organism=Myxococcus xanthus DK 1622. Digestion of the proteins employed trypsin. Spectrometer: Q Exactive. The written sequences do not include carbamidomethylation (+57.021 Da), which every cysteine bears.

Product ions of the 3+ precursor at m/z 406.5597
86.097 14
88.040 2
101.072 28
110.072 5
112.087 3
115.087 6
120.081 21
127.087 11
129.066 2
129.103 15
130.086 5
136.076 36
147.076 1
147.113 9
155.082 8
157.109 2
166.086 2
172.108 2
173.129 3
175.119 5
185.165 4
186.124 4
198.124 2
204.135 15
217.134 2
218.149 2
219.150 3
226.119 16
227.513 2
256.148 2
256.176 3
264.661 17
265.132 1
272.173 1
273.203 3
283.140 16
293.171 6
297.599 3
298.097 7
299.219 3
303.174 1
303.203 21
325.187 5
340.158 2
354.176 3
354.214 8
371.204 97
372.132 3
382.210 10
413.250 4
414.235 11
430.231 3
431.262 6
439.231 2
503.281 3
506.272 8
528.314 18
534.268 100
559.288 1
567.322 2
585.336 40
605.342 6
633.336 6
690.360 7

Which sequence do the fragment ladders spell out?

For the precursor at m/z 406.5597 in charge state 3+, the neutral mass is 1216.657 Da.

The y series goes from the C-terminus, and its starting value is water plus a proton (19.018):
y1 147.113: +128.095 = K
y2 204.135: +57.022 = G
y3 303.203: +99.068 = V
y4 431.262: +128.059 = Q
y5 528.314: +97.052 = P
y6 585.336: +57.022 = G
The whole peptide (MH+) lies 632.33 above the last y ion, matching a gap of unknown composition

b fragments, read from the N-terminus, starting with one proton (1.007):
b2 256.176: +255.169 = a gap (could be R + V, in either order)
b3 371.204: +115.028 = D
b4 534.268: +163.064 = Y
b5 633.336: +99.068 = V
b6 690.360: +57.024 = G

Result: <255.169>DYVGPQVGK, incomplete where a mass is shown.

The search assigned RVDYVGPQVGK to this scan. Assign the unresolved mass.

The gap of 255.169 is RV, calculated 255.170.
The whole peptide comes to 1216.656 Da, against 1216.657 measured.

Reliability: 0.99
Matched peaks: imm. D = 88.040, imm. Q = 101.072, imm. R-NH3 = 112.087, b2-NH3++ = 120.081, internal GP-CO = 127.087, y1-H2O+ = 129.103, y1-NH3+ = 130.086, imm. Y = 136.076, y1+ = 147.113, internal GP = 155.082, y2-H2O+ = 186.124, internal PQ-CO = 198.124, y2+ = 204.135, internal PQ = 226.119, y5-NH3++ = 256.148, b2+ = 256.176, y5++ = 264.661, internal GPQ = 283.140, y6++ = 293.171, y3+ = 303.203, internal PQV = 325.187, b3-NH3+ = 354.176, b3+ = 371.204, internal VGPQ = 382.210, y4-H2O+ = 413.250, y4-NH3+ = 414.235, y4+ = 431.262, a4+ = 506.272, y5+ = 528.314, b4+ = 534.268, y6+ = 585.336, a5+ = 605.342, b5+ = 633.336, b6+ = 690.360